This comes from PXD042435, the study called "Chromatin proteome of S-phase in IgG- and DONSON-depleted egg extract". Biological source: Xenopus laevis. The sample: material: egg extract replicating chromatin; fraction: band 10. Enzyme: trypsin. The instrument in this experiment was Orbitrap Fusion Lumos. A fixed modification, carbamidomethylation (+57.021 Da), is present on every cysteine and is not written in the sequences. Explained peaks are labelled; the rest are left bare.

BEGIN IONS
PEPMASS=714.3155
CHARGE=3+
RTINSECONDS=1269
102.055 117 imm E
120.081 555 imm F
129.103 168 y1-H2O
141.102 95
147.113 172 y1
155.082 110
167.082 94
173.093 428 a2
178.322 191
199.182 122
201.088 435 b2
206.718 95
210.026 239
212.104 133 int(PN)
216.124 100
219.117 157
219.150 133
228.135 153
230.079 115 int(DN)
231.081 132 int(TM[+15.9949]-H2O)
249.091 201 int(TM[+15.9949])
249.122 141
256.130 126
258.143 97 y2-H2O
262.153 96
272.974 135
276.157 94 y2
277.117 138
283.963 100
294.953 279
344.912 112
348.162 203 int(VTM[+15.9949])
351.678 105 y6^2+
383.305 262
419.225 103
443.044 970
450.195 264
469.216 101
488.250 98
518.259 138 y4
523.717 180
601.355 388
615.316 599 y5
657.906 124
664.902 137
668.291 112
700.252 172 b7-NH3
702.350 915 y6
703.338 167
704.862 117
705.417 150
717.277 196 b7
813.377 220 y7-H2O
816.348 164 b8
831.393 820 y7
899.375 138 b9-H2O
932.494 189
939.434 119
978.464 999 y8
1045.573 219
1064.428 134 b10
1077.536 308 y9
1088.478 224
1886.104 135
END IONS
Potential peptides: {"AEDNADTVTM[+15.9949]VFESPNQEK": "very high"}
Chemical formula: C88H137N23O37S
Precursor mass error: -0.9 ppm
Intensity explained: 54%
Bond coverage: 11 of 18
Neutral mass: 2139.925 Da